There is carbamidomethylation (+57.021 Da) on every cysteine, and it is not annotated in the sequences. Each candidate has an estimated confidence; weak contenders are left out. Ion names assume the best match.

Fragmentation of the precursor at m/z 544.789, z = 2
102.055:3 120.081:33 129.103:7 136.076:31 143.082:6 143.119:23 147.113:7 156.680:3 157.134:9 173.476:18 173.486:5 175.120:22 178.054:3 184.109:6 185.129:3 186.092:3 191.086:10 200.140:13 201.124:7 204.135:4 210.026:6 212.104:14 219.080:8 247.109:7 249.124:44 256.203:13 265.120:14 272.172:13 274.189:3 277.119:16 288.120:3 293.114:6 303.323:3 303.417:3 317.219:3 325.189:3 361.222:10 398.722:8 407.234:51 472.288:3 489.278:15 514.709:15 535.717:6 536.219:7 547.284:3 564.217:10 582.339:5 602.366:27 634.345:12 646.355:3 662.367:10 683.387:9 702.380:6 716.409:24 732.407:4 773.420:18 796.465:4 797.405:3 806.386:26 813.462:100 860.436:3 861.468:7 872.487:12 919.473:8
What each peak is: imm Y (136.076), y1 (175.120), a2 (265.120), y7 (683.387), b2 (293.114), y6 (582.339), y8 (796.465), imm E (102.055)
Best hit: YELTGPPVGR [90%]
Mods: none
Formula: C49H77N13O15
Calculated mass: 1087.5662 Da
Cleavages seen: 4 of 9
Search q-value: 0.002
Source protein: Malate synthase G (glcB, Q72E78)
Residues: 193-202
Residues the ladder does not order: Y1-E2, G5-G9

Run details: Source species: Nitratidesulfovibrio vulgaris str. Hildenborough. Recorded for this sample: strain: Hildenborough DSM 644; material: whole cell pellet; treatment: no sulfamethoxazole; dose: 0 µM; medium: hydrogen, acetate, sulfate; time: day 31, late stationary phase; extract: tryptic digest of crude extract. The proteins had been digested by trypsin. Recorded with HCD fragmentation (instrument: Orbitrap Fusion).